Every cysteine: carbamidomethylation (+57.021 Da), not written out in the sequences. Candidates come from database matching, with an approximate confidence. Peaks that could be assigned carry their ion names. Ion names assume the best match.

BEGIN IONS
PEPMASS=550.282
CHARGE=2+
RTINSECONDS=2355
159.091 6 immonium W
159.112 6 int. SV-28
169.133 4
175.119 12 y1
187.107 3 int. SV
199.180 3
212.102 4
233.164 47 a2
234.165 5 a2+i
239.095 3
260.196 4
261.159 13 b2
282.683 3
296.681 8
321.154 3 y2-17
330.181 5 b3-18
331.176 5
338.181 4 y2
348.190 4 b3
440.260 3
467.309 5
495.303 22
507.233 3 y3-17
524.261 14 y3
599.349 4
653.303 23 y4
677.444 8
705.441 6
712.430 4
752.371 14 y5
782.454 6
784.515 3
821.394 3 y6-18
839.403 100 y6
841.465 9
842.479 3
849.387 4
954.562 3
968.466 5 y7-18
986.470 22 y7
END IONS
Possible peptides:
- LFSVEWYR, 0.98
Modified residues: none | Theoretical neutral mass: 1098.5498 Da | Explained intensity: 72% | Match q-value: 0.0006 | Order taken from the database: none
Probable second peptide in the scan: AGRPIPIPNSGLQITQLGHVK [z=4] - y4 440.260, b5 495.303, b7 705.441, y7 782.454

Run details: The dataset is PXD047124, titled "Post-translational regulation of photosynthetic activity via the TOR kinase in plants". In terms of species, the sample is from Nicotiana benthamiana. Sample details: material: leaf; treatment: biotin labelling; time: 2 h; extract: streptavidin enrichment of biotinylated proteins. The proteins underwent trypsin digestion. Fragment spectra were generated by HCD and measured on Q Exactive.